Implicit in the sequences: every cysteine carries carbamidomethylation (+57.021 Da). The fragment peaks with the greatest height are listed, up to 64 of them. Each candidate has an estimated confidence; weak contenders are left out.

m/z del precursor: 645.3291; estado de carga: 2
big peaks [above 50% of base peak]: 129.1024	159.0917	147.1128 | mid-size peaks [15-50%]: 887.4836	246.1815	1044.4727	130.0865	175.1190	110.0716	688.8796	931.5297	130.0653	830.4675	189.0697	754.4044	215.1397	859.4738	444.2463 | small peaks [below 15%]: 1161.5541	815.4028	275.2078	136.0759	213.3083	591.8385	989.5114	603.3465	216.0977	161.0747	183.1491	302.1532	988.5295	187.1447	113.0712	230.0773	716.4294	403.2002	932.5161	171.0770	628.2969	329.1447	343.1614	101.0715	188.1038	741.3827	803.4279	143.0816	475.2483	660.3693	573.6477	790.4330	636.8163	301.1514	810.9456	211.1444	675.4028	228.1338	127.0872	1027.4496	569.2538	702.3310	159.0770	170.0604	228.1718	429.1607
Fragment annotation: 147.1128 (y1 +K); 246.1815 (y2 +V); 475.2483 (y4 +ND); 228.1338 (b2 +QV); 343.1614 (b3 +D); 815.4028 (b7); 1044.4727 (b9 +ND); 129.1024 (y1-H2O); 130.0865 (y1-NH3); 228.1718 (y2-H2O); 1027.4496 (b9-NH3); 101.0715 (a1); 636.8163 (precursor-NH3²⁺); 329.1447 (internal-NDV)
Best hit: QVDTRTNNDVK (confidence 95%)
Modified residues: none
Formula: C51H88N18O21
Monoisotopic mass: 1288.6371 Da
Explained intensity: 31%
Backbone bonds with an ion: 5 of 10
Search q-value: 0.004
Observed mass: 1288.644 Da
Residues whose order the peaks leave open: Q1-V2, T4-N7, N8-D9

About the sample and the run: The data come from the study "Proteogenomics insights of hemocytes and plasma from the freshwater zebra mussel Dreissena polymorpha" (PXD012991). Sampled organism(s): Dreissena polymorpha. Proteolytic enzyme: trypsin. MS instrument: Q Exactive.